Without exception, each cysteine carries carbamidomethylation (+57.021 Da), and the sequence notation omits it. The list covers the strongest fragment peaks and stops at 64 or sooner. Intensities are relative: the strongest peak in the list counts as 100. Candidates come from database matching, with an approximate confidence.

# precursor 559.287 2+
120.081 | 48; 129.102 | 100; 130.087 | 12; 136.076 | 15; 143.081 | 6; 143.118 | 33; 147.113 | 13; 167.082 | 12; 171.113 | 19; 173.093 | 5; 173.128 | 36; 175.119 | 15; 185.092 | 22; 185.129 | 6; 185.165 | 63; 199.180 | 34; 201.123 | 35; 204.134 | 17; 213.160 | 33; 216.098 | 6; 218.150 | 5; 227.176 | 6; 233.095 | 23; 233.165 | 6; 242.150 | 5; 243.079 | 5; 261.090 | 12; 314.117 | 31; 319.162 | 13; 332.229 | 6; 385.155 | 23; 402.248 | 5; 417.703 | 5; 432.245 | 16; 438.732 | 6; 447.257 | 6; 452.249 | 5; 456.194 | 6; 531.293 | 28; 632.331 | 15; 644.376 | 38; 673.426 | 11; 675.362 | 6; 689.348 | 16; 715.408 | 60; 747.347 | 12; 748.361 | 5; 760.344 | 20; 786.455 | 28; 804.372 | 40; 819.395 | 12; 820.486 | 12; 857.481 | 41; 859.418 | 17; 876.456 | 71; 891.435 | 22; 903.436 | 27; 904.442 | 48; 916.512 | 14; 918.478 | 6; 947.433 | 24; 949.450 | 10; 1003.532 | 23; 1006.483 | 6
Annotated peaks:
175.119: y(1) +R
402.248: y(3) +QV
531.293: y(4) +E
644.376: y(5) +L
715.408: y(6) +A
786.455: y(7) +A
857.481: y(8) +A
261.090: b(2) +EM
243.079: b(2)-H2O
314.117: b(3)-H2O
385.155: b(4)-H2O
456.194: b(5)-H2O
233.095: a(2)
Matches: {"EMAAALEQVR": "99%"}
Mods: none
Elemental formula: C46H80N14O16S
Calculated monoisotopic mass: 1116.5597 Da
Intensity explained: 24%
Backbone bonds with an ion: 7 of 9
Protein: Septin-type G domain-containing protein (NEMVEDRAFT_v1g240575, A7RTI7)
Organism: Nematostella vectensis
Order taken from the database: E1-M2, Q8-V9

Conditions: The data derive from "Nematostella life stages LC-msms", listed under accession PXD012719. Sampled organism(s): Nematostella vectensis. The protease here was trypsin. These spectra were measured on Q Exactive. Peaks come from MaxQuant's processed lists, in which most multiply charged fragments are given as 1+.